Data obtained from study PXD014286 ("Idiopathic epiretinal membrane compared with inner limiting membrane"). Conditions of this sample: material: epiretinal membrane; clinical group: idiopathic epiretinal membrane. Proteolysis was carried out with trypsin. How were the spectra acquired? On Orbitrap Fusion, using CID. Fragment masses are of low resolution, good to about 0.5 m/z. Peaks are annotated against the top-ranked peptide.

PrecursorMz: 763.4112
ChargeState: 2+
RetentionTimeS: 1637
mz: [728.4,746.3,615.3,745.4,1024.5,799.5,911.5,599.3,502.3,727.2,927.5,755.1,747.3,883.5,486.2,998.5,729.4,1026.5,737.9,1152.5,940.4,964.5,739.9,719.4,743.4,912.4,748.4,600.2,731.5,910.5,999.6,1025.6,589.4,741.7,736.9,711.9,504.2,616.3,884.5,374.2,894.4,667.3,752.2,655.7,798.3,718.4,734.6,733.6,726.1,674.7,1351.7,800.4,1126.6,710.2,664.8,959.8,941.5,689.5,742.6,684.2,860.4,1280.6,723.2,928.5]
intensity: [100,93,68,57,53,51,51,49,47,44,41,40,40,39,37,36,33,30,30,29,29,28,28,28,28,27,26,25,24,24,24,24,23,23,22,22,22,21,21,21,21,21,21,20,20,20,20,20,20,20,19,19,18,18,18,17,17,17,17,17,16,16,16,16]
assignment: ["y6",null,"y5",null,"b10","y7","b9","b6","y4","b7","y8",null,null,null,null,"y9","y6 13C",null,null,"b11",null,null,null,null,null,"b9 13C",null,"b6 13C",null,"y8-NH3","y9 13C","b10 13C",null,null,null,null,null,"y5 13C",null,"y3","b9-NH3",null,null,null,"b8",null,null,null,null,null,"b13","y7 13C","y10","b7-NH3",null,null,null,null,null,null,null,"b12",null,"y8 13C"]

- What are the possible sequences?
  {"AQEAQAQAILQQAR": 0.99}

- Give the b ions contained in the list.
  b6, b7, b8, b9, b10, b11, b12 and b13.

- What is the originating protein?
  Collagen alpha-1(XI) chain (COL11A1, P12107), residues 511 to 524; number of other genes with the same peptide: 1.

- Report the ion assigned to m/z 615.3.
  You are looking at y5 at m/z 615.3, which corresponds to the last 5 residues (LQQAR), charge 1+.